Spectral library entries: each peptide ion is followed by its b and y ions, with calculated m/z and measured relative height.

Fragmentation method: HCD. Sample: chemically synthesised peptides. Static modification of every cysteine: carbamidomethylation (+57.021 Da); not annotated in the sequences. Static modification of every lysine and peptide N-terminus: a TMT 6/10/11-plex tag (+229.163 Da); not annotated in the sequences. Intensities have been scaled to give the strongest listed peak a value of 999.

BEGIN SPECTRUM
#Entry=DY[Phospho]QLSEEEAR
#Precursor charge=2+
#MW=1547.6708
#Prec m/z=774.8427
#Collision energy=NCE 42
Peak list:
175.119 = 819 "y_1"
246.156 = 999 "y_2"
345.197 = 490 "b_1"
375.199 = 290 "y_3"
504.241 = 230 "y_4"
588.227 = 200 "b_2"
633.284 = 80 "y_5"
716.285 = 420 "b_3"
720.316 = 160 "y_6"
829.369 = 180 "b_4"
833.400 = 80 "y_7"
916.401 = 40 "b_5"
961.458 = 30 "y_8"
1045.444 = 90 "b_6"
1174.487 = 60 "b_7"
1204.488 = 90 "y_9"
1303.529 = 30 "b_8"
1374.566 = 50 "b_9"
END SPECTRUM

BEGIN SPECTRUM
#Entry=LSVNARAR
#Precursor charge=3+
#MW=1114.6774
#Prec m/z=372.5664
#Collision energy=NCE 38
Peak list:
175.119 = 699 "y_1"
237.151 = 70 "y_4++"
246.156 = 280 "y_2"
343.254 = 480 "b_1"
343.706 = 60 "y_6++"
387.222 = 340 "y_7++"
430.286 = 999 "b_2"
435.772 = 50 "b_6++"
473.294 = 50 "y_4"
529.355 = 210 "b_3"
587.337 = 100 "y_5"
643.398 = 110 "b_4"
773.438 = 90 "y_7"
END SPECTRUM

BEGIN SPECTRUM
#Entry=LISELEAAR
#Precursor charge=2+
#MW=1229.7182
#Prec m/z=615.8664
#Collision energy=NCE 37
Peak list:
175.119 = 709 "y_1"
246.156 = 60 "y_2"
317.193 = 509 "y_3"
343.254 = 669 "b_1"
446.236 = 50 "y_4"
456.338 = 350 "b_2"
543.370 = 150 "b_3"
559.320 = 400 "y_5"
672.413 = 999 "b_4"
688.362 = 130 "y_6"
775.394 = 569 "y_7"
785.497 = 669 "b_5"
888.479 = 929 "y_8"
914.540 = 919 "b_6"
985.577 = 470 "b_7"
1056.614 = 300 "b_8"
END SPECTRUM

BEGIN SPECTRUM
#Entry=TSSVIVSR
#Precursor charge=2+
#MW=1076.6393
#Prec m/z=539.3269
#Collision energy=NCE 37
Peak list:
175.119 = 559 "y_1"
262.151 = 60 "y_2"
287.190 = 30 "y_5++"
331.218 = 100 "b_1"
361.219 = 40 "y_3"
418.250 = 50 "b_2"
474.303 = 60 "y_4"
505.282 = 270 "b_3"
573.372 = 50 "y_5"
604.350 = 999 "b_4"
660.404 = 100 "y_6"
717.434 = 909 "b_5"
747.436 = 290 "y_7"
816.503 = 260 "b_6"
903.535 = 180 "b_7"
END SPECTRUM

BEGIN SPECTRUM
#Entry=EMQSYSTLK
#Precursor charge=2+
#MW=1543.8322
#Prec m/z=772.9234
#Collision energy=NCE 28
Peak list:
359.213 = 829 "b_1"
376.276 = 999 "y_1"
489.360 = 220 "y_2"
490.253 = 440 "b_2"
590.407 = 230 "y_3"
618.312 = 500 "b_3"
677.440 = 500 "y_4"
705.344 = 350 "b_4"
840.503 = 180 "y_5"
868.407 = 300 "b_5"
927.535 = 440 "y_6"
955.439 = 150 "b_6"
1055.593 = 210 "y_7"
1056.487 = 110 "b_7"
1169.571 = 180 "b_8"
1186.634 = 280 "y_8"
END SPECTRUM

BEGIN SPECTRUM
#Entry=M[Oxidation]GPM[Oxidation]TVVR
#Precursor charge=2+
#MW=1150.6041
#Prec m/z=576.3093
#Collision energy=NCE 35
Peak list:
175.119 = 999 "y_1"
274.187 = 60 "y_2"
373.256 = 290 "y_3"
377.206 = 170 "b_1"
434.227 = 70 "b_2"
474.303 = 100 "y_4"
678.315 = 60 "b_4"
718.392 = 60 "y_6"
775.413 = 280 "y_7"
779.363 = 100 "b_5"
878.431 = 100 "b_6"
977.500 = 50 "b_7"
END SPECTRUM

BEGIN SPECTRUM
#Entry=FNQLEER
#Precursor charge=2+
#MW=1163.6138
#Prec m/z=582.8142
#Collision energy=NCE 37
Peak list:
175.119 = 909 "y_1"
304.162 = 999 "y_2"
377.239 = 210 "b_1"
433.204 = 50 "y_3"
491.282 = 230 "b_2"
546.288 = 70 "y_4"
619.340 = 729 "b_3"
674.347 = 60 "y_5"
732.424 = 390 "b_4"
788.390 = 200 "y_6"
861.467 = 599 "b_5"
990.509 = 240 "b_6"
END SPECTRUM

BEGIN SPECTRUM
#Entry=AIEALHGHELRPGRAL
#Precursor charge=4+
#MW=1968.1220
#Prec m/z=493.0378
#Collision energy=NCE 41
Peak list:
132.102 = 70 "y_1"
203.139 = 20 "y_2"
257.161 = 30 "y_5++"
301.207 = 250 "b_1"
335.211 = 120 "y_6++"
391.753 = 300 "y_7++"
414.291 = 380 "b_2"
414.899 = 190 "y_11+++"
416.262 = 50 "y_4"
432.761 = 80 "b_6++"
456.275 = 30 "y_8++"
486.279 = 20 "b_11+++"
513.314 = 360 "y_5"
524.804 = 150 "y_9++"
543.334 = 999 "b_3"
553.315 = 799 "y_10++"
594.322 = 40 "b_9++"
614.371 = 829 "b_4"
621.844 = 400 "y_11++"
678.386 = 60 "y_12++"
713.905 = 50 "y_13++"
727.455 = 260 "b_5"
778.426 = 30 "y_14++"
921.536 = 20 "b_7"
END SPECTRUM

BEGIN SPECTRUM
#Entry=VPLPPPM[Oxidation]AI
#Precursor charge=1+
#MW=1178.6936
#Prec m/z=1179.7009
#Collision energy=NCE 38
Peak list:
203.139 = 20 "y_2"
329.239 = 999 "b_1"
350.174 = 50 "y_3"
426.291 = 360 "b_2"
447.227 = 240 "y_4"
539.375 = 699 "b_3"
544.280 = 599 "y_5"
636.428 = 50 "b_4"
641.333 = 420 "y_6"
END SPECTRUM